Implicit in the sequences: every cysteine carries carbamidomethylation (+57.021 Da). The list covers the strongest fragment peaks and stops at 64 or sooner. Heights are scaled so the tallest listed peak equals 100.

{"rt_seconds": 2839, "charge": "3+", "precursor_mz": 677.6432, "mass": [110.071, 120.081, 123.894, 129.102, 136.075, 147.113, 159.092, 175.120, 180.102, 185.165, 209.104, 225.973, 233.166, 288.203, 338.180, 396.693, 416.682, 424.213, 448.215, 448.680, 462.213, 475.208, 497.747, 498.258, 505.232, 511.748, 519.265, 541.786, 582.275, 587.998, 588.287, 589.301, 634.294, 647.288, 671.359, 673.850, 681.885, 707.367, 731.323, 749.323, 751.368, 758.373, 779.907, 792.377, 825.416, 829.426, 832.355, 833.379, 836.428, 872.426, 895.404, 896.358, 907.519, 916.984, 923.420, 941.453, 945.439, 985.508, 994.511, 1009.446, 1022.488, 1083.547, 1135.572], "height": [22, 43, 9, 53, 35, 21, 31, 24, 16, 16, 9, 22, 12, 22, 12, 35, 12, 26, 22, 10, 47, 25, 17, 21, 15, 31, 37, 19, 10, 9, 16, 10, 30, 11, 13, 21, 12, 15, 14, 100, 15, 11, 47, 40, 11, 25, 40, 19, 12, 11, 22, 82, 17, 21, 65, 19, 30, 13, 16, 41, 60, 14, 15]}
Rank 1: AHEHIFGMVLM[Oxidation]N[Deamidated]DWSAR 99%
Precursor mass error: -3.0 ppm
Explained intensity: 54%
Order not fixed by the main ion series: A1-H2, E3-H4, F6-G7, W14-A16
Peak assignments: imm H 110.071, imm F 120.081, imm W 159.092, y1 175.120, b2 209.104, b7^2 396.693, y7-CH4SO^2 416.682, y7^2 448.680, b8^2 462.213, b4 475.208, b9^2 511.748, y4 519.265, b5 588.287, y5 634.294, y6 749.323, b7 792.377, y7-CH4SO 832.355, y7 896.358, b8 923.420, y8-CH4SO 945.439, y8 1009.446, b9 1022.488, b10 1135.572

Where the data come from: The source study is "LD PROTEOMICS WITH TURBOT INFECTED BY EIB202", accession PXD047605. Derived from Scophthalmus maximus. The enzyme used for digestion was trypsin. Spectra were recorded on Q Exactive HF using HCD fragmentation.